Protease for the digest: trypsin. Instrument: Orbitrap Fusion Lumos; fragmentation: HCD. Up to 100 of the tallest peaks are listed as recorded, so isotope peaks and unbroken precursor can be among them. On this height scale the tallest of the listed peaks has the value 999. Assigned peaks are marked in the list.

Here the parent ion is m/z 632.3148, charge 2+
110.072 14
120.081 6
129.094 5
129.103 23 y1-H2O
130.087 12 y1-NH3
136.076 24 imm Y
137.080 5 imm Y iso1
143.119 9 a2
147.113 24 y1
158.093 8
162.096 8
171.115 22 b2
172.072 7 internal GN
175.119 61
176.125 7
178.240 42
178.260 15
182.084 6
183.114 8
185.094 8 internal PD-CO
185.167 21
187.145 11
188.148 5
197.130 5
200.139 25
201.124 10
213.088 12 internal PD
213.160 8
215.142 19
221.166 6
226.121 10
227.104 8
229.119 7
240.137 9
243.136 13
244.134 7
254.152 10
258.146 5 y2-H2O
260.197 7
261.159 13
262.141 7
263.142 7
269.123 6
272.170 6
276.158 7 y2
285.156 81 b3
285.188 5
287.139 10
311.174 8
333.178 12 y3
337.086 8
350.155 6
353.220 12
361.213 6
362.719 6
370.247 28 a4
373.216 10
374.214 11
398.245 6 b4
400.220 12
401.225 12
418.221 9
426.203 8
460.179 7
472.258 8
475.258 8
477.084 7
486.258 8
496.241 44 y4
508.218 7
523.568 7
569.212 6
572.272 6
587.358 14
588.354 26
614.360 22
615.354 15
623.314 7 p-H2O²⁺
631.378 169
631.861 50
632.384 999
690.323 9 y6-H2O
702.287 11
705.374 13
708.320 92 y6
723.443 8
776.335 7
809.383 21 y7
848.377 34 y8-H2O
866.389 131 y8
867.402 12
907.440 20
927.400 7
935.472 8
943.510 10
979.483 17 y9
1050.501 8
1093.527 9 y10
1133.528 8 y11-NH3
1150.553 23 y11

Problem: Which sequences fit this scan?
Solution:
1. LGNIGTPDYGEK (99%)

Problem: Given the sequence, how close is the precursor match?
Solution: The m/z calculates to 632.3144, so the error is +0.6 ppm.